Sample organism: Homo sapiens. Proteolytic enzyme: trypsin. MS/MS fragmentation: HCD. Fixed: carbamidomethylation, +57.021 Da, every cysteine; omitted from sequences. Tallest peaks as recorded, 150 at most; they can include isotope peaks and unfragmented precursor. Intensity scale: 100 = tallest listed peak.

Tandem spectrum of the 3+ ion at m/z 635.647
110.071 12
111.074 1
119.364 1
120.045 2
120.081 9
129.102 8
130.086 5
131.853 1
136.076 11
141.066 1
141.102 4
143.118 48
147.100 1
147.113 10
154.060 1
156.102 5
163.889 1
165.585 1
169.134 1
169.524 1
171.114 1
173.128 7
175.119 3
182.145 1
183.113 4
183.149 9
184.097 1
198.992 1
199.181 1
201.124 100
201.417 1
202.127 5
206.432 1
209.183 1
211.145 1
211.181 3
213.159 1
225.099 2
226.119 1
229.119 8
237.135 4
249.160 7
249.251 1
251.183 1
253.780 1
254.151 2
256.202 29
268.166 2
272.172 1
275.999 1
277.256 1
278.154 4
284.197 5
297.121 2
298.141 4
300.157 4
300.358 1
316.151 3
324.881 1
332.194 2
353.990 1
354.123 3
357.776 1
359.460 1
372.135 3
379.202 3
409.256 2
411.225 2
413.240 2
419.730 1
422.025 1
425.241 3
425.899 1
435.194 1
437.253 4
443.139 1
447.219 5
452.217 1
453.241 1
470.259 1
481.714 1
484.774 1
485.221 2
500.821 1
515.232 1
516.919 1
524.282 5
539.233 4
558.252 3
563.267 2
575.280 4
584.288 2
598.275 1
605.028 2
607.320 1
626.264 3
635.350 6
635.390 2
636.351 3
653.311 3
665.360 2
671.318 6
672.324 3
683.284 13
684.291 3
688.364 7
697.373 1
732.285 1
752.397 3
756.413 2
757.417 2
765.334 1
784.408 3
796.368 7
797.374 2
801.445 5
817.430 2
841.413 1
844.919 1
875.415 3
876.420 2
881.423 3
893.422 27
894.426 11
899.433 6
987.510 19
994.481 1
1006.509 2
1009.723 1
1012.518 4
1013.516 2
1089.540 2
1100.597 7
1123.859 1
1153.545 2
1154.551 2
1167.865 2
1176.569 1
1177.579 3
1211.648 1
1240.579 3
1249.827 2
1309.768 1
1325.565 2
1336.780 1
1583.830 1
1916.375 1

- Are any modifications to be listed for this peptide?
  Yes. The peptide carries the following: oxidation on M8.

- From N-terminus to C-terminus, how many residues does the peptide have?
  The peptide has 17 residues.

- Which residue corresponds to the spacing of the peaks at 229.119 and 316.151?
  Spacing 87.032 -> serine (S), residue mass 87.032.

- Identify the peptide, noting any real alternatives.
    DISLVHSM(+15.99)IPLGSCTMK: 99%

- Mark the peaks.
  201.124 a2, 143.118 internal-LG-CO, 893.422 y8, 683.284 y6, 110.071 imm(H), 894.426 y8 M+1, 147.113 y1, 183.149 internal-IP-CO, 129.102 y1-H2O, 229.119 b2, 796.368 y7, 899.433 b8, 202.127 a2 M+1, 447.219 y8++, 130.086 y1-NH3, 1012.518 b9, 437.253 internal-SLVH, 539.233 y4, 237.135 internal-VH, 298.141 b3-H2O, 278.154 y2, 875.415 y8-H2O, 626.264 y5, 379.202 y3, 372.135 internal-HSM(+15.99), 316.151 b3, 684.291 y6 M+1, 881.423 b8-H2O, 752.397 b7, 1240.579 y11, 354.123 internal-HSM(+15.99)-H2O, 1006.509 y9, 665.360 b6, 1153.545 y10, 485.221 internal-HSM(+15.99)I, 797.374 y7 M+1, 1154.551 y10 M+1, 1013.516 b9 M+1, 411.225 b4-H2O, 225.099 internal-HS, 1089.540 y10-CH4SO, 268.166 internal-PLG, 876.420 y8-H2O M+1, 111.074 imm(H) M+1, 213.159 internal-LV, 515.232 internal-PLGSC, 211.145 internal-IP, 171.114 internal-LG

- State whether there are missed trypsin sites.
  It has none.

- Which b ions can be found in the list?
  b2, b3, b6, b7, b8 and b9.

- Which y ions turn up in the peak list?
  y1, y2, y3, y4, y5, y6, y7, y8, y9, y10 and y11.